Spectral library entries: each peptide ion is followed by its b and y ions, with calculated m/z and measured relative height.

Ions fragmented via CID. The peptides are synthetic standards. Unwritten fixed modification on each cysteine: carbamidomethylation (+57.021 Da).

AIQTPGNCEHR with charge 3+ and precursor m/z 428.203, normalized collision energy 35
m/z:549.741; intensity:100; id:y9 2+ / m/z:185.128; intensity:12; id:b2 / m/z:435.188; intensity:8; id:y7 2+
m/z:313.187; intensity:5; id:b3 / m/z:414.235; intensity:2; id:b4

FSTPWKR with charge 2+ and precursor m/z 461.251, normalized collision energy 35
m/z:586.346; intensity:100; id:y4 / m/z:344.200; intensity:40; id:y5 2+ / m/z:687.394; intensity:26; id:y5
m/z:293.677; intensity:16; id:y4 2+ / m/z:336.155; intensity:16; id:b3 / m/z:387.716; intensity:16; id:y6 2+
m/z:774.426; intensity:9; id:y6 / m/z:175.119; intensity:7; id:y1 / m/z:235.108; intensity:7; id:b2
m/z:489.293; intensity:7; id:y3 / m/z:303.214; intensity:3; id:y2 / m/z:433.208; intensity:2; id:b4
m/z:747.382; intensity:1; id:b6

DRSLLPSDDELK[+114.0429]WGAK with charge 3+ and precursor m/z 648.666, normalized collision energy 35
m/z:585.336; intensity:100; id:b5 / m/z:461.251; intensity:42; id:y4 / m/z:703.389; intensity:36; id:y5
m/z:680.331; intensity:25; id:y11 2+ / m/z:899.442; intensity:22; id:b15 2+ / m/z:816.473; intensity:19; id:y6
m/z:1128.517; intensity:11; id:b10 / m/z:275.171; intensity:10; id:y3 / m/z:472.251; intensity:10; id:b4
m/z:884.447; intensity:10; id:b8 / m/z:621.304; intensity:9; id:b11 2+ / m/z:631.804; intensity:8; id:y10 2+
m/z:835.413; intensity:8; id:b13 2+ / m/z:999.474; intensity:8; id:b9 / m/z:408.740; intensity:7; id:y6 2+
m/z:530.775; intensity:7; id:y8 2+ / m/z:742.373; intensity:7; id:b12 2+ / m/z:769.420; intensity:7; id:b7
m/z:1241.601; intensity:7; id:b11 / m/z:473.261; intensity:6; id:y7 2+ / m/z:588.288; intensity:6; id:y9 2+
m/z:564.762; intensity:5; id:b10 2+ / m/z:945.515; intensity:5; id:y7 / m/z:793.415; intensity:4; id:y13 2+
m/z:1060.542; intensity:4; id:y8 / m/z:352.198; intensity:3; id:y5 2+ / m/z:736.873; intensity:3; id:y12 2+
m/z:863.923; intensity:3; id:b14 2+ / m/z:218.150; intensity:2; id:y2 / m/z:500.241; intensity:2; id:b9 2+
m/z:682.388; intensity:2; id:b6 / m/z:836.931; intensity:2; id:y14 2+ / m/z:1175.569; intensity:2; id:y9
m/z:1262.601; intensity:2; id:y10 / m/z:272.135; intensity:1; id:b2 / m/z:341.698; intensity:1; id:b6 2+
m/z:385.214; intensity:1; id:b7 2+ / m/z:442.727; intensity:1; id:b8 2+

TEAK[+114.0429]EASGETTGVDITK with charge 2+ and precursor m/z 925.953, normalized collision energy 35
m/z:1107.553; intensity:100; id:y11 / m/z:810.907; intensity:89; id:y15 2+ / m/z:1178.590; intensity:86; id:y12
m/z:1307.633; intensity:86; id:y13 / m/z:1020.521; intensity:80; id:y10 / m/z:834.457; intensity:60; id:y8
m/z:775.389; intensity:50; id:y14 2+ / m/z:476.271; intensity:46; id:y4 / m/z:744.352; intensity:39; id:b6
m/z:1375.634; intensity:39; id:b13 / m/z:733.409; intensity:36; id:y7 / m/z:632.361; intensity:32; id:y6
m/z:831.384; intensity:29; id:b7 / m/z:544.273; intensity:28; id:b4 / m/z:673.315; intensity:26; id:b5
m/z:802.376; intensity:22; id:b15 2+ / m/z:1017.448; intensity:22; id:b9 / m/z:1118.496; intensity:20; id:b10
m/z:1603.745; intensity:19; id:b15 / m/z:963.499; intensity:16; id:y9 / m/z:1219.544; intensity:16; id:b11
m/z:1490.661; intensity:15; id:b14 / m/z:361.245; intensity:14; id:y3 / m/z:888.406; intensity:14; id:b8
m/z:1704.792; intensity:10; id:b16 / m/z:745.834; intensity:7; id:b14 2+ / m/z:875.429; intensity:7; id:y16 2+
m/z:575.340; intensity:6; id:y5 / m/z:638.786; intensity:5; id:b12 2+ / m/z:852.900; intensity:5; id:b16 2+
m/z:1276.565; intensity:5; id:b12 / m/z:688.320; intensity:4; id:b13 2+ / m/z:1549.770; intensity:4; id:y14
m/z:554.280; intensity:3; id:y11 2+ / m/z:559.752; intensity:3; id:b10 2+ / m/z:1620.807; intensity:3; id:y15
m/z:302.135; intensity:2; id:b3 / m/z:444.707; intensity:2; id:b8 2+ / m/z:509.228; intensity:2; id:b9 2+
m/z:510.764; intensity:2; id:y10 2+ / m/z:589.799; intensity:2; id:y12 2+ / m/z:610.276; intensity:1; id:b11 2+
m/z:654.320; intensity:1; id:y13 2+

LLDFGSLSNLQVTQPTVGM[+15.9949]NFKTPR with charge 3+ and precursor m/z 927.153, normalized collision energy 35
m/z:1017.525; intensity:100; id:y18 2+ / m/z:1146.094; intensity:70; id:y21 2+ / m/z:1277.142; intensity:66; id:y23 2+
m/z:1074.068; intensity:36; id:y19 2+ / m/z:974.009; intensity:33; id:y17 2+ / m/z:1219.628; intensity:32; id:y22 2+
m/z:1117.583; intensity:31; id:y20 2+ / m/z:860.446; intensity:29; id:y15 2+ / m/z:632.329; intensity:22; id:y11 2+
m/z:746.408; intensity:22; id:b7 / m/z:796.417; intensity:17; id:y14 2+ / m/z:633.324; intensity:11; id:b6
m/z:916.988; intensity:11; id:y16 2+ / m/z:342.202; intensity:6; id:b3 / m/z:833.440; intensity:6; id:b8
m/z:696.359; intensity:5; id:y12 2+ / m/z:1060.567; intensity:5; id:b10 / m/z:483.745; intensity:4; id:y8 2+
m/z:1065.551; intensity:4; id:y9 / m/z:1263.651; intensity:3; id:y11 / m/z:1287.694; intensity:3; id:b12
m/z:489.271; intensity:2; id:b4 / m/z:546.292; intensity:2; id:b5 / m/z:947.483; intensity:2; id:b9
m/z:966.483; intensity:2; id:y8 / m/z:1188.626; intensity:2; id:b11 / m/z:1516.801; intensity:2; id:b14
m/z:373.219; intensity:1; id:y3 / m/z:501.314; intensity:1; id:y4 / m/z:533.279; intensity:1; id:y9 2+
m/z:583.803; intensity:1; id:y10 2+ / m/z:909.461; intensity:1; id:y7 / m/z:1333.684; intensity:1; id:y24 2+

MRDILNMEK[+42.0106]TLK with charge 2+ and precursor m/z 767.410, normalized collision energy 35
m/z:1003.470; intensity:100; id:b8 / m/z:1387.707; intensity:76; id:b11 / m/z:1274.623; intensity:62; id:b10
m/z:629.344; intensity:61; id:b5 / m/z:1173.575; intensity:58; id:b9 / m/z:531.350; intensity:48; id:y4
m/z:1246.671; intensity:41; id:y10 / m/z:743.387; intensity:39; id:b6 / m/z:874.427; intensity:35; id:b7
m/z:905.476; intensity:34; id:y7 / m/z:1131.644; intensity:29; id:y9 / m/z:1018.560; intensity:26; id:y8
m/z:403.176; intensity:25; id:b3 / m/z:637.815; intensity:23; id:b10 2+ / m/z:660.393; intensity:19; id:y5
m/z:791.433; intensity:17; id:y6 / m/z:361.245; intensity:15; id:y3 / m/z:516.260; intensity:14; id:b4
m/z:701.890; intensity:13; id:y11 2+ / m/z:260.197; intensity:12; id:y2 / m/z:288.149; intensity:10; id:b2
m/z:587.291; intensity:8; id:b9 2+ / m/z:694.357; intensity:8; id:b11 2+ / m/z:623.839; intensity:7; id:y10 2+
m/z:509.784; intensity:5; id:y8 2+ / m/z:372.197; intensity:2; id:b6 2+ / m/z:502.239; intensity:2; id:b8 2+
m/z:396.220; intensity:1; id:y6 2+ / m/z:566.326; intensity:1; id:y9 2+

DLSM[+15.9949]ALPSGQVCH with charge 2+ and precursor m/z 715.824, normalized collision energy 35
m/z:784.341; intensity:100; id:y7 / m/z:647.307; intensity:45; id:b6 / m/z:897.425; intensity:10; id:y8
m/z:601.768; intensity:9; id:y11 2+ / m/z:534.223; intensity:7; id:b5 / m/z:687.288; intensity:7; id:y6
m/z:658.310; intensity:5; id:y12 2+ / m/z:968.462; intensity:5; id:y9 / m/z:600.256; intensity:4; id:y5
m/z:1016.472; intensity:3; id:b10 / m/z:1115.497; intensity:3; id:y10 / m/z:1275.571; intensity:3; id:b12
m/z:415.176; intensity:2; id:y3 / m/z:543.234; intensity:2; id:y4 / m/z:558.252; intensity:2; id:y10 2+
m/z:744.360; intensity:2; id:b7 / m/z:831.392; intensity:2; id:b8 / m/z:888.413; intensity:2; id:b9
m/z:316.150; intensity:1; id:b3 / m/z:463.186; intensity:1; id:b4

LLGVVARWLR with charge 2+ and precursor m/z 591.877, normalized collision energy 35
m/z:1008.635; intensity:100; id:b9 / m/z:478.793; intensity:36; id:y8 2+ / m/z:535.335; intensity:36; id:y9 2+
m/z:474.282; intensity:32; id:y3 / m/z:175.119; intensity:23; id:y1 / m/z:284.197; intensity:23; id:b3
m/z:355.240; intensity:23; id:b7 2+ / m/z:709.472; intensity:21; id:b7 / m/z:227.175; intensity:18; id:b2
m/z:895.551; intensity:16; id:b8 / m/z:800.489; intensity:14; id:y6 / m/z:383.265; intensity:12; id:b4
m/z:956.579; intensity:11; id:y8 / m/z:450.282; intensity:10; id:y7 2+ / m/z:701.421; intensity:10; id:y5
m/z:553.371; intensity:8; id:b6 / m/z:288.203; intensity:7; id:y2 / m/z:448.279; intensity:7; id:b8 2+
m/z:482.334; intensity:7; id:b5 / m/z:630.383; intensity:5; id:y4 / m/z:400.748; intensity:4; id:y6 2+
m/z:504.821; intensity:4; id:b9 2+ / m/z:899.557; intensity:1; id:y7 / m/z:1069.663; intensity:1; id:y9

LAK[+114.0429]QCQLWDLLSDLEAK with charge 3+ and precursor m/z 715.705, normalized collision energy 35
m/z:662.336; intensity:100; id:y6 / m/z:775.420; intensity:72; id:y7 / m/z:685.848; intensity:66; id:b10 2+
m/z:1003.531; intensity:53; id:y9 / m/z:629.306; intensity:39; id:b9 2+ / m/z:575.304; intensity:35; id:y5
m/z:742.390; intensity:33; id:b11 2+ / m/z:888.504; intensity:30; id:y8 / m/z:571.792; intensity:28; id:b8 2+
m/z:843.414; intensity:28; id:b6 / m/z:956.498; intensity:21; id:b7 / m/z:980.993; intensity:21; id:y15 2+
m/z:964.483; intensity:19; id:b15 2+ / m/z:1189.610; intensity:19; id:y10 / m/z:478.753; intensity:18; id:b7 2+
m/z:595.309; intensity:18; id:y10 2+ / m/z:785.906; intensity:15; id:b12 2+ / m/z:1000.001; intensity:13; id:b16 2+
m/z:427.266; intensity:12; id:b3 / m/z:795.895; intensity:12; id:y13 2+ / m/z:460.277; intensity:10; id:y4
m/z:555.325; intensity:10; id:b4 / m/z:347.193; intensity:7; id:y3 / m/z:899.961; intensity:6; id:b14 2+
m/z:422.211; intensity:4; id:b6 2+ / m/z:502.269; intensity:4; id:y9 2+ / m/z:651.851; intensity:4; id:y11 2+
m/z:1142.578; intensity:4; id:b8 / m/z:218.150; intensity:3; id:y2 / m/z:358.181; intensity:3; id:b5 2+
m/z:1016.512; intensity:3; id:y16 2+ / m/z:1257.604; intensity:3; id:b9 / m/z:444.755; intensity:2; id:y8 2+
m/z:859.925; intensity:2; id:y14 2+ / m/z:1302.694; intensity:2; id:y11 / m/z:331.671; intensity:1; id:y6 2+
m/z:388.213; intensity:1; id:y7 2+